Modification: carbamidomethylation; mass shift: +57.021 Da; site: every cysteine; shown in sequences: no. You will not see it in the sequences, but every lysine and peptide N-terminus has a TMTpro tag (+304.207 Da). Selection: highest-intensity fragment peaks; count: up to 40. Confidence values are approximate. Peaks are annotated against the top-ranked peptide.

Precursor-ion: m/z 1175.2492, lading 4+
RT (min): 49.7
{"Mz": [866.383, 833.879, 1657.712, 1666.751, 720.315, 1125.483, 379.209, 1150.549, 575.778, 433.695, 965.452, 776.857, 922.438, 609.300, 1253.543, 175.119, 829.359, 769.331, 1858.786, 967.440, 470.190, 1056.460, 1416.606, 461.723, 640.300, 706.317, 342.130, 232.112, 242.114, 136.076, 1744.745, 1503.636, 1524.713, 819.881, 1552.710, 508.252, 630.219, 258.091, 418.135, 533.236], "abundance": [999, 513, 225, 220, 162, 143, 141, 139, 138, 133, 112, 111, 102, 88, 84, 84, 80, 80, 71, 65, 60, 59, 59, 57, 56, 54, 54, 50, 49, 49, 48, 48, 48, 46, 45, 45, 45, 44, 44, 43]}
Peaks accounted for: 136.076 imm(Y), 175.119 y1, 242.114 int SPG, 258.091 int CP, 342.130 int PDE, 379.209 y3, 433.695 y7++, 461.723 b5++, 470.190 int PDEQ, 508.252 y4, 533.236 int PGSYQ, 575.778 b7++, 609.300 y5, 630.219 int PDEQC, 640.300 b8++, 720.315 b9++, 769.331 y6, 776.857 b10++, 829.359 y14++, 833.879 b11++, 866.383 y7, 922.438 b5, 965.452 y8, 967.440 b14-H2O++, 1056.460 b15++, 1125.483 y9, 1150.549 b7, 1253.543 y10, 1416.606 y11, 1503.636 y12, 1524.713 a10, 1552.710 b10, 1657.712 y14, 1666.751 b11, 1744.745 y15, 1858.786 y16
Hits:
#1 GRCEDIDECLNPSTCPDEQCVNSPGSYQCVPCTEGFR (confidence 99%)
PTMs: only the fixed ones; Molecular formula: C183[13C]7H294N54[15N]2O71S6; Mass error: +1.3 ppm; Share of listed intensity explained: 96%; Bonds covered: 21 of 36; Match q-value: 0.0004; Protein: Latent-transforming growth factor beta-binding protein 1 (LTBP1, Q14766); Protein positions: 994-1030; Protein's organism: Homo sapiens; Measured neutral mass: 4696.968 Da; Residues whose order the peaks leave open: G1-D5, I6-D7, P12-C15, P16-V21, P24-G25, G35-F36

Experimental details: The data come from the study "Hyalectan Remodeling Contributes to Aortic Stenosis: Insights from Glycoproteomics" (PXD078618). Sample species: Homo sapiens. Sample details: material: aortic valve leaflet; extract: guanidine HCl extract, glycopeptide enriched (HILIC-Z); multiplexed groups: control valve, noncalcified and calcified regions of diseased valve, pooled reference. Peptides were produced with trypsin as the protease. Acquisition: HCD on Orbitrap Ascend.